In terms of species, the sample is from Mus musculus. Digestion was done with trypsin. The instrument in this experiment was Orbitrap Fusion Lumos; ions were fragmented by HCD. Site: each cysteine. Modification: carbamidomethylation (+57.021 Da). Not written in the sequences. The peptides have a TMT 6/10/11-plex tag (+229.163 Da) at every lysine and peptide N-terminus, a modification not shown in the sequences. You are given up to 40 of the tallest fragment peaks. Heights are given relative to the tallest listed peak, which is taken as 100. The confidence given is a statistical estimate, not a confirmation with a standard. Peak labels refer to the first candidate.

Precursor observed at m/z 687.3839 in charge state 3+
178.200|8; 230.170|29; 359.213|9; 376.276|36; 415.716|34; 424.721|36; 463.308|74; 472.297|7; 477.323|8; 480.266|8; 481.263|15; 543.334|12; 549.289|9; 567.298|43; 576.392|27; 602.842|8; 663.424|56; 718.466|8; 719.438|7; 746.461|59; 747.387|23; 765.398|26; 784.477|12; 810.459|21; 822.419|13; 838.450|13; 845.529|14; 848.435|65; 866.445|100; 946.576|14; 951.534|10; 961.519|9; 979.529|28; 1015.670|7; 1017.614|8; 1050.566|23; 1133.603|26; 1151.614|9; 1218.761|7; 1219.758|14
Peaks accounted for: {"376.276": "y1", "463.308": "y2", "576.392": "y3", "663.424": "y4", "810.459": "y5", "480.266": "b2", "567.298": "b3", "765.398": "b5", "866.445": "b6", "979.529": "b7", "1050.566": "b8", "1151.614": "b9", "746.461": "y5-CH4SO", "845.529": "y6-CH4SO", "946.576": "y7-CH4SO", "1017.614": "y8-CH4SO", "549.289": "b3-H2O", "747.387": "b5-H2O", "848.435": "b6-H2O", "961.519": "b7-H2O", "1133.603": "b9-H2O", "838.450": "a6", "951.534": "a7", "230.170": "intact tag"}
Proposed peptides: {"YSSPTTIATVM(ox)SLSK": "very high, 99%"}
Formula: C85[13C]8H156N18[15N]2O29S | Theoretical neutral mass: 2059.1277 Da | Precursor error: +1.1 ppm | Protein: Peroxisomal bifunctional enzyme (Ehhadh, Q9DBM2) | Organism: Mus musculus | Measured neutral mass: 2059.130 Da | Order not shown by the fragments: Y1-S2, P4-T5